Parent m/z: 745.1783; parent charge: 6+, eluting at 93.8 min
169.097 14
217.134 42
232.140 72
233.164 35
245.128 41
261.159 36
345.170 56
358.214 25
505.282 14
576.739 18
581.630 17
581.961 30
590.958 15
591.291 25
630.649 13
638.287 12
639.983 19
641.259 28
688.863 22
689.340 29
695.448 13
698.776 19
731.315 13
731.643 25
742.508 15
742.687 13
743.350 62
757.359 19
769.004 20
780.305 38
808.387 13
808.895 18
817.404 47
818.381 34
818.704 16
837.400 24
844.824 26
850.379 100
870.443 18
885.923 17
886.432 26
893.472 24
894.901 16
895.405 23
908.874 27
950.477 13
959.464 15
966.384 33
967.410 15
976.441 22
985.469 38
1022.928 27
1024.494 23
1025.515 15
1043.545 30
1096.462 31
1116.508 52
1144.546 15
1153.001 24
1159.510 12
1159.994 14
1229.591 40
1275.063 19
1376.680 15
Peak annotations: internal PA (169.097) | internal FP-CO (217.134) | y2 (232.140) | internal FP (245.128) | y6(2+) (345.170) | internal PFL (358.214) | y10(2+) (576.739) | b17(3+) (590.958) | b17(3+) 13C (591.291) | b18(3+) (639.983) | y11(2+) (641.259) | b14(2+) (688.863) | y6 (689.340) | b7 (695.448) | y12(2+) (698.776) | y18(3+) (731.315) | y18(3+) 13C (731.643) | y19(3+) (769.004) | y13(2+) (780.305) | b16-NH3(2+) (808.895) | b16(2+) (817.404) | y14(2+) (844.824) | y21(3+) (850.379) | b17(2+) (885.923) | b17(2+) 13C (886.432) | y15(2+) (908.874) | b18(2+) (959.464) | y16(2+) (966.384) | y17(2+) (1022.928) | y18(2+) (1096.462) | y19(2+) (1153.001) | y21(2+) (1275.063)
Suggested sequence: KPALTAIEGTAHGEPC[+57.0215]HFPFLFLDKEYDEC[+57.0215]TSDGREDGR
Match probability: 90%
Modifications: carbamidomethylation on C16 and carbamidomethylation on C30
Elemental formula: C194H289N53O65S2
Share of listed intensity explained: 56%
Backbone bonds with an ion: 17 of 38
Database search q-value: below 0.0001
Protein's organism: Homo sapiens
Looks chimeric with: IFLMDLNEQNPR (2+), giving b2 (261.159) | b4 (505.282) | y6 (757.359) | y7 (870.443) | y8 (985.469) | y9 (1116.508) | y10 (1229.591)

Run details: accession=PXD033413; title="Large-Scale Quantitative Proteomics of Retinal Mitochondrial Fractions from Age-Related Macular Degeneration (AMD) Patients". The sample was prepared from Homo sapiens. Conditions of this sample: material: retinal pigment epithelium, organelle-enriched fraction; clinical group: no AMD (Minnesota Grading System stage 1). Cleavage enzyme: trypsin. Recorded on Orbitrap Fusion Lumos.